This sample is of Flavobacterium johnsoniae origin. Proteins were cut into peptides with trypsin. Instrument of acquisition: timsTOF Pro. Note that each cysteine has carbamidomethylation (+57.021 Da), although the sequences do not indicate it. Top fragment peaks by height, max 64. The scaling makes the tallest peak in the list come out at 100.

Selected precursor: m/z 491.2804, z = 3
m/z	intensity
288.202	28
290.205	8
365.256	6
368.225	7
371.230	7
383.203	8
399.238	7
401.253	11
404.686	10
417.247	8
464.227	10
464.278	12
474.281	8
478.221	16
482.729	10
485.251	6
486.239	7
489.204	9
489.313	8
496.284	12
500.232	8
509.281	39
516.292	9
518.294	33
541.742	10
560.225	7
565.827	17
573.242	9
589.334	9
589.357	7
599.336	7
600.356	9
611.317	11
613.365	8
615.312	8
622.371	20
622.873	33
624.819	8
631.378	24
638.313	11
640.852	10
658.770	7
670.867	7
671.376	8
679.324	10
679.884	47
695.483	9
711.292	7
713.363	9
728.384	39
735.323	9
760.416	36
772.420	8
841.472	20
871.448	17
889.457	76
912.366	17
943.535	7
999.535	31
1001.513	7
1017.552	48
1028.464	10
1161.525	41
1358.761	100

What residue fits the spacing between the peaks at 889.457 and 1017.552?
The residue mass of lysine (K) is 128.095, which matches the gap of 128.095.

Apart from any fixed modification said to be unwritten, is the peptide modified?
No modifications to list.

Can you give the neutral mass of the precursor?
1470.819 Da, which is the difference m/z − 1.00728 multiplied by 3.

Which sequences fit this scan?
* IDLIKEELTEIR | probable, 90%

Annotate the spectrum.
288.202: y2
417.247: y3
518.294: y4
631.378: y5
760.416: y6
889.457: y7
1017.552: y8
509.281: y8²⁺
565.827: y9²⁺
622.371: y10²⁺
1358.761: y11
679.884: y11²⁺
841.472: b7
399.238: y3-H2O
613.365: y5-H2O
871.448: y7-H2O
999.535: y8-H2O
670.867: y11-H2O²⁺
671.376: y11-NH3²⁺
640.852: b11-NH3²⁺
371.230: int. IKE

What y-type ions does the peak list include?
y2, y3, y4, y5, y6, y7, y8, y9, y10 and y11.

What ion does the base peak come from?
m/z 1358.761 is identified as y11, representing the last 11 residues (DLIKEELTEIR), charge 1+.